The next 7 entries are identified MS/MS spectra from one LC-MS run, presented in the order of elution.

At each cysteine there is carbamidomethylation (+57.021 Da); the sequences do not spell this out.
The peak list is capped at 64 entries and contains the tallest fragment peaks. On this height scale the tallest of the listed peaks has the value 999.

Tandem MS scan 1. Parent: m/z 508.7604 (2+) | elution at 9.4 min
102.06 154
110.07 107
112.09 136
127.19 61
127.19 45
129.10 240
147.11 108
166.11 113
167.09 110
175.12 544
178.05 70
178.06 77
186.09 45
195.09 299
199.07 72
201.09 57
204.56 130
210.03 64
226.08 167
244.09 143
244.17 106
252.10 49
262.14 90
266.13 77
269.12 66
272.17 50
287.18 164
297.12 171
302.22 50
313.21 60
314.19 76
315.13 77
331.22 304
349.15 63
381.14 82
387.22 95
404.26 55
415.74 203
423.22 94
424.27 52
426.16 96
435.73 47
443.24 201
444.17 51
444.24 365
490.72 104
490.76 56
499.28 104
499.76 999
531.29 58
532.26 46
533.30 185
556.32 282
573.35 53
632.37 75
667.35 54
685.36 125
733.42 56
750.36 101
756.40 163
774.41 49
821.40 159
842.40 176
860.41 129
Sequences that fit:
1. ENAELERR | 99%
Ions assigned:
  102.06 a1
  112.09 immonium R-NH3
  175.12 y1
  186.09 int. NA
  201.09 int. AE
  226.08 b2-H2O
  244.09 b2
  287.18 y4++
  297.12 b3-H2O
  313.21 y2-H2O
  314.19 y2-NH3
  315.13 b3
  331.22 y2
  387.22 y6++
  426.16 b4-H2O
  435.73 y7-NH3++
  443.24 y3-NH3
  444.17 b4
  444.24 y7++
  499.76 parent-H2O++
  556.32 y4-NH3
  573.35 y4
  685.36 y5-NH3
  756.40 y6-NH3
  842.40 b7
Probable second peptide in the scan: EGPTVETKR/2 at m/z 508.78, with y3 404.26, y4 533.30, y5 632.37, y6 733.42

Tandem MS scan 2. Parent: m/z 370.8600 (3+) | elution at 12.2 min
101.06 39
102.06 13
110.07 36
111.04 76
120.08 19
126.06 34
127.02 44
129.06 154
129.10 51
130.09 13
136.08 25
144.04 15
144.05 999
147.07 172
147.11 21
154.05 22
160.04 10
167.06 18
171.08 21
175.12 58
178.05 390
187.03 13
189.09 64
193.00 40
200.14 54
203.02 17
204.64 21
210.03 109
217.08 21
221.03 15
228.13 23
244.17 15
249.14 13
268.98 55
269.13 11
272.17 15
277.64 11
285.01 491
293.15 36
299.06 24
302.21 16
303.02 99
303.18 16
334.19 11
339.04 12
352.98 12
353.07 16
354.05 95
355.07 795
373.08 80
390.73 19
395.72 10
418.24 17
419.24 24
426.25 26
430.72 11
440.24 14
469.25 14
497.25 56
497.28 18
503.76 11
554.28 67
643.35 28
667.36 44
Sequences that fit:
1. SENLINHQR | 90%
Ions assigned:
  102.06 immonium E
  110.07 immonium H
  175.12 y1
  189.09 a2
  217.08 b2
  269.13 y4-NH3++
  277.64 y4++
  303.18 y2
  334.19 y5++
  390.73 y6++
  440.24 y3
  554.28 y4
  667.36 y5

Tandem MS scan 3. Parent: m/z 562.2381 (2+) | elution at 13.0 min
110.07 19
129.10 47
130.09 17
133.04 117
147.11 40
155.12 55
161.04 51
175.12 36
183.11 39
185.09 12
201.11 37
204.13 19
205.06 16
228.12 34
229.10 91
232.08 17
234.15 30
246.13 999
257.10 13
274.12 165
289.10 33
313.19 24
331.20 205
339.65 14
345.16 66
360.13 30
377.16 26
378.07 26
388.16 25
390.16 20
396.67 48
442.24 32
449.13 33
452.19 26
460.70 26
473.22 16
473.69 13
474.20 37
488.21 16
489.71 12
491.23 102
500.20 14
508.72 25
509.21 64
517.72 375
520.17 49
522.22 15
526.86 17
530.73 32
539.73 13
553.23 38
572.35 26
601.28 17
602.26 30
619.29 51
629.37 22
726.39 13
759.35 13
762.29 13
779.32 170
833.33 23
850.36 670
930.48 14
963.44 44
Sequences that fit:
1. CIACQCPSK | 99%
Ions assigned:
  129.10 y1-H2O
  130.09 y1-NH3
  133.04 a1
  147.11 y1
  185.09 int. PS
  232.08 int. AC
  234.15 y2
  246.13 a2
  274.12 b2
  289.10 int. CQ
  313.19 y3-H2O
  331.20 y3
  345.16 b3
  360.13 int. ACQ
  390.16 y6++
  449.13 int. CQC
  473.22 y4-H2O
  491.23 y4
  520.17 int. ACQC
  553.23 parent-H2O++
  601.28 y5-H2O
  602.26 y5-NH3
  619.29 y5
  762.29 y6-NH3
  779.32 y6
  833.33 y7-NH3
  850.36 y7
  963.44 y8

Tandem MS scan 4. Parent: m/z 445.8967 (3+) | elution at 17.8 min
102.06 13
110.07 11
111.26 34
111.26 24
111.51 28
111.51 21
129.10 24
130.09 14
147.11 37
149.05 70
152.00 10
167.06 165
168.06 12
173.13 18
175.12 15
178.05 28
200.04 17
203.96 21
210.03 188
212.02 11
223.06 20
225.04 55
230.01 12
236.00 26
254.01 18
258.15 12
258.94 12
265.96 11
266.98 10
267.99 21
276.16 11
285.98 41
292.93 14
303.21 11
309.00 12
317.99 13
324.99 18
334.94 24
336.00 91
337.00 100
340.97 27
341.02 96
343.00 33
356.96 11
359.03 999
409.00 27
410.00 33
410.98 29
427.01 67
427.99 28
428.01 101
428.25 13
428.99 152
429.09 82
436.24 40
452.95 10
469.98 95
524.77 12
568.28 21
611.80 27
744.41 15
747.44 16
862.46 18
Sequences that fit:
1. LSSGEDTTELRK | 90%
Ions assigned:
  102.06 immonium E
  129.10 y1-H2O
  130.09 y1-NH3
  147.11 y1
  173.13 a2
  303.21 y2
  524.77 y9++
  568.28 y10++
  611.80 y11++
  747.44 y6
  862.46 y7

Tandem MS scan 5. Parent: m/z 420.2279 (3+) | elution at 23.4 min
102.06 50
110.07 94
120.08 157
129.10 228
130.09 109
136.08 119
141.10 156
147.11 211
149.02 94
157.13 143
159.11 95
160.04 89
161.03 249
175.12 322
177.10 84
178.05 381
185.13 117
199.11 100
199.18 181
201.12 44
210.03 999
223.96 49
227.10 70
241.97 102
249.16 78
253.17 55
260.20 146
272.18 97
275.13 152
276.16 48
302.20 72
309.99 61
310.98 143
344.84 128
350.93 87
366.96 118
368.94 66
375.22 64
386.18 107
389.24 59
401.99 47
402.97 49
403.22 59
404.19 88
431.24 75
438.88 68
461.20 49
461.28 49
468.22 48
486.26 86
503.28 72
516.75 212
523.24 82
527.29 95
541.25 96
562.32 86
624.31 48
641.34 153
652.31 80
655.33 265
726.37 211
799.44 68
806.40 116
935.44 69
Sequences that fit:
1. LLPEDTETGKR | 90%
Ions assigned:
  102.06 immonium E
  175.12 y1
  199.18 a2
  344.84 y9+++
  461.28 y4
  468.22 y8++
  516.75 y9++
  806.40 y7
  935.44 y8
Probable second peptide in the scan: IREQNLQDIK/3 at m/z 419.57, with y1 147.11, y2 260.20, y3 375.22, y4 503.28, b4 527.29, b5 641.34

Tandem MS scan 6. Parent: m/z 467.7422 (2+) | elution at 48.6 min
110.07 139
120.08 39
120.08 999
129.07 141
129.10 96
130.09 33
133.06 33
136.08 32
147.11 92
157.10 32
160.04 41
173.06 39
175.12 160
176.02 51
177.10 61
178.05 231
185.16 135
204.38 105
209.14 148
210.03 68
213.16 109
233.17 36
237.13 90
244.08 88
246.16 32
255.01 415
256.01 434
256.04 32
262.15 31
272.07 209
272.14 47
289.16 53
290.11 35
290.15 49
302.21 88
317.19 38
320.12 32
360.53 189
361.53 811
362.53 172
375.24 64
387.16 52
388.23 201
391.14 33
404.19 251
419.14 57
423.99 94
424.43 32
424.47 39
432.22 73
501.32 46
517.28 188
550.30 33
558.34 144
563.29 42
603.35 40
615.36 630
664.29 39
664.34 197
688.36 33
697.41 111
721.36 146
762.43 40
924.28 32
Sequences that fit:
1. DGFGGLAAAR | 99%
Ions assigned:
  120.08 immonium F
  173.06 b2
  175.12 y1
  246.16 y2
  317.19 y3
  320.12 b3
  388.23 y4
  501.32 y5
  558.34 y6
  615.36 y7
  762.43 y8

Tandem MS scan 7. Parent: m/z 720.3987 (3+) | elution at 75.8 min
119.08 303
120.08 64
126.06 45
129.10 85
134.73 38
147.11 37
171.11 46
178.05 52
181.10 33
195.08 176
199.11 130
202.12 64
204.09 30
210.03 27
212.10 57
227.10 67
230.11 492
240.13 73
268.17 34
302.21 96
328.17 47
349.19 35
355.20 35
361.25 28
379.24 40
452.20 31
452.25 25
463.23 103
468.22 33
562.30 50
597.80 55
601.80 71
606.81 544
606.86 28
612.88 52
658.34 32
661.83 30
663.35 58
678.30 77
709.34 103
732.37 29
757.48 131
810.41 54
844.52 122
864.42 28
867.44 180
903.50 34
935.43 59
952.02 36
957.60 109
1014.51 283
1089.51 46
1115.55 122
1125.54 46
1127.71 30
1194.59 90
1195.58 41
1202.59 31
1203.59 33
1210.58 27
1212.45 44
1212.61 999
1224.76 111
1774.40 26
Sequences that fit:
1. KEPPPCPEPGILSPSIVLTK | 99%
Ions assigned:
  129.10 y1-H2O
  147.11 y1
  240.13 b2-H2O
  355.20 b3
  361.25 y3
  379.24 y7++
  452.25 b4
  468.22 b8++
  601.80 b11++
  612.88 y12++
  658.34 b12++
  709.34 b6
  757.48 y7
  844.52 y8
  935.43 b8
  957.60 y9
  1089.51 b10
  1127.71 y11
  1202.59 b11
  1203.59 b11 isotope
  1224.76 y12

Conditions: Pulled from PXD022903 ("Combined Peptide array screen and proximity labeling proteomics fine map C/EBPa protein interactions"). The sample derives from Homo sapiens. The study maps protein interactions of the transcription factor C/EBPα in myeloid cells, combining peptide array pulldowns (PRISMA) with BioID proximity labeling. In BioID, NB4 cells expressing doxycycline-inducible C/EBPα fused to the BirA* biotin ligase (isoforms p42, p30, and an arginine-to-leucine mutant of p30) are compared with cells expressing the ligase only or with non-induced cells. NB4 cells grown with 1 mM biotin and doxycycline for 24 h, RIPA lysis, neutravidin-agarose pulldown, LysC/trypsin digestion, C18 stage tips; Easy-nLC1200, 2 h C18 gradient, Q Exactive HF-X, DDA top20, label-free quantification. Sample conditions: strain: NB4; material: cells; genotype: BirA* ligase only (control); extract: neutravidin pulldown of biotinylated proteins; method: BioID, label-free DDA, Q Exactive HF-X. Peptides were produced with trypsin as the protease. Fragmentation technique: HCD.